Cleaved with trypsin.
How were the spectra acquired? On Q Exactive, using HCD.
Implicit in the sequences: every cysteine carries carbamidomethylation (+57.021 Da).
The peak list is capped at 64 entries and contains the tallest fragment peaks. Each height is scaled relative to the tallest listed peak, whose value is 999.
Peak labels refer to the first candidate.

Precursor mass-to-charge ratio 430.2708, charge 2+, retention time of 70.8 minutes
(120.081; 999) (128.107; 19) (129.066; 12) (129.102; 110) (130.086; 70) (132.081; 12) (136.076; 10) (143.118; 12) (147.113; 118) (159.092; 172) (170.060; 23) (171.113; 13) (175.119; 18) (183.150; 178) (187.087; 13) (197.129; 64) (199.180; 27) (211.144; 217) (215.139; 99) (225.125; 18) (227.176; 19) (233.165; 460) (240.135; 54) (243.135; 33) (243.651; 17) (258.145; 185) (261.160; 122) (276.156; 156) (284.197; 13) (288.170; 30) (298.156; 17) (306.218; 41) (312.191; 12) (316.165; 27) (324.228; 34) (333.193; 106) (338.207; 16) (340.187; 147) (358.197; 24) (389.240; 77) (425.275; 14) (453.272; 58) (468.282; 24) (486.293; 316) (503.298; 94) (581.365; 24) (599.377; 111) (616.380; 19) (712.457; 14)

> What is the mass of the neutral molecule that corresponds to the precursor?
First m/z − 1.00728, then × 2: 858.527 Da.

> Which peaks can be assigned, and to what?
147.113 is y1 +K | 276.156 is y2 +E | 389.240 is y3 +L | 486.293 is y4 +P | 243.651 is y4++ | 599.377 is y5 +L | 712.457 is y6 +L | 261.160 is b2 +FL | 129.102 is y1-H2O | 130.086 is y1-NH3 | 258.145 is y2-H2O | 468.282 is y4-H2O | 581.365 is y5-H2O | 233.165 is a2 | 183.150 is internal-LP-CO | 199.180 is internal-LL-CO | 211.144 is internal-LP | 215.139 is internal-LE-CO | 225.125 is internal-LE-H2O | 227.176 is internal-LL | 243.135 is internal-LE | 324.228 is internal-LLP | 340.187 is internal-PLE | 453.272 is internal-LPLE | 120.081 is F immonium

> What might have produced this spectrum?
FLLPLEK [very strong]

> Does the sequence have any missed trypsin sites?
The peptide contains none.

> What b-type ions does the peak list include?
b2.

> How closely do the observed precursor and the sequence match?
Expected m/z 430.2680; deviation +6.5 ppm.

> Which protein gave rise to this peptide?
Glycosyl transferase, group 2 family protein (TDE_1918, Q73LE7), residues 81 to 87.